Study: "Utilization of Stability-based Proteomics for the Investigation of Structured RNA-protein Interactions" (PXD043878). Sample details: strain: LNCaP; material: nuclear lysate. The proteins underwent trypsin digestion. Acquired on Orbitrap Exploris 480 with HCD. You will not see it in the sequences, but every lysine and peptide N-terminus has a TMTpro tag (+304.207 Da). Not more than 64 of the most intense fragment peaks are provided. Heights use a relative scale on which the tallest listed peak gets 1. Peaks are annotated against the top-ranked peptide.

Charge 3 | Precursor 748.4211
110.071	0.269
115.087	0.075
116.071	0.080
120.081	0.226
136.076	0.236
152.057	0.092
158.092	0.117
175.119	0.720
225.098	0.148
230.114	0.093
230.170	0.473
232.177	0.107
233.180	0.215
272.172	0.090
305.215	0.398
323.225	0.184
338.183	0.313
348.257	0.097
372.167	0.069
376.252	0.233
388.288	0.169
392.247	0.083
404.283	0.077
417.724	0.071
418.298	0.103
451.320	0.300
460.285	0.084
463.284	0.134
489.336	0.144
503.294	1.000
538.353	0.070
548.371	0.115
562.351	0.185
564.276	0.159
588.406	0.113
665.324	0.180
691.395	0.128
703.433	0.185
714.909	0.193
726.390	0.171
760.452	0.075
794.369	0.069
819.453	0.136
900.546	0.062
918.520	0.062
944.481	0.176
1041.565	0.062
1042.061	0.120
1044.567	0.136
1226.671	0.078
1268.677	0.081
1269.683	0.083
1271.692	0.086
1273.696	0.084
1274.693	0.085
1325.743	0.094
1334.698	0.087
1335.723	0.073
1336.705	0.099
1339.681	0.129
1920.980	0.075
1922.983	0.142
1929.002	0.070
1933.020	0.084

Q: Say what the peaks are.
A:
  175.119 y1
  338.183 y2
  564.276 y4
  665.324 y5
  794.369 y6
  1226.671 y7
  1325.743 y8
  392.247 b1
  463.284 b2
  562.351 b3
  691.395 b4
  819.453 b5
  918.520 b6
  158.092 y1-NH3
  760.452 internal-KETP
  136.076 imm. Y
  305.215 tag ion

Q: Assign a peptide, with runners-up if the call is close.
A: SAVEQVVKETPEYR
Probability correct: 99%

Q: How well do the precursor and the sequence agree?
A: m/z calculated: 748.4224. Resulting error: -1.8 ppm.

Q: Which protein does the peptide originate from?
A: E3 ubiquitin-protein ligase BRE1A (RNF20, Q5VTR2), residues 369 to 382.

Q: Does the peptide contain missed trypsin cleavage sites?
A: 1 missed, following K8.